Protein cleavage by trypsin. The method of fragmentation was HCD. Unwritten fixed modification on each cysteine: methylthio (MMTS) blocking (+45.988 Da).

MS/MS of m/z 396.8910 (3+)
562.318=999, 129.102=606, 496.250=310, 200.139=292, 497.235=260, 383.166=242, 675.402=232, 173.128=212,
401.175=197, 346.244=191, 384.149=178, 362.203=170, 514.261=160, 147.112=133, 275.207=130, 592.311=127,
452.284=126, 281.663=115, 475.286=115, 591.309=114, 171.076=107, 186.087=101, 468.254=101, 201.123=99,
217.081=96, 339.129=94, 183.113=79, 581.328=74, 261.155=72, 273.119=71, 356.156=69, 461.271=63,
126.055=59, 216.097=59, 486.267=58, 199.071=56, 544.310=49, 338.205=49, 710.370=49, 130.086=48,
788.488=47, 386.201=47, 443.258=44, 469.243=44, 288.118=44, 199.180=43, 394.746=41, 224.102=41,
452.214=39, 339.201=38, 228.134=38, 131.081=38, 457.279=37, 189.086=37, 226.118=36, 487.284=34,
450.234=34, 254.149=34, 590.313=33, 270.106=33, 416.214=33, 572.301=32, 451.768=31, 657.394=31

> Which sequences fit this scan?
QSANLLSEAKK (prob. 99%)

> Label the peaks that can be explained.
129.102 = y1-H2O | 130.086 = y1-NH3 | 147.112 = y1 | 173.128 = int LS-CO | 183.113 = int LS-H2O | 186.087 = int AN | 189.086 = int SE-CO | 199.071 = b2-NH3 | 200.139 = int AK | 201.123 = int LS | 216.097 = b2 | 217.081 = int SE | 228.134 = int NL | 270.106 = b3-NH3 | 273.119 = int SAN | 275.207 = y2 | 281.663 = y5²⁺ | 288.118 = int SEA | 338.205 = y6²⁺ | 346.244 = y3 | 383.166 = b4-H2O | 384.149 = b4-NH3 | 386.201 = int SANL | 394.746 = y7²⁺ | 401.175 = b4 | 416.214 = int SEAK | 443.258 = y8-NH3²⁺ | 451.768 = y8²⁺ | 457.279 = y4-H2O | 475.286 = y4 | 486.267 = a5 | 487.284 = y9²⁺ | 496.250 = b5-H2O | 497.235 = b5-NH3 | 514.261 = b5 | 544.310 = y5-H2O | 562.318 = y5 | 657.394 = y6-H2O | 675.402 = y6 | 788.488 = y7

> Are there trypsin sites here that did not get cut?
The enzyme failed to cut after K10, giving a count of 1.

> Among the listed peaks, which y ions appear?
y1, y2, y3, y4, y5, y6, y7, y8 and y9.

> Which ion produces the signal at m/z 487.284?
Identity of m/z 487.284: y9²⁺ - the last 9 residues (ANLLSEAKK), charge 2+.

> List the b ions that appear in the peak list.
b2, b4 and b5.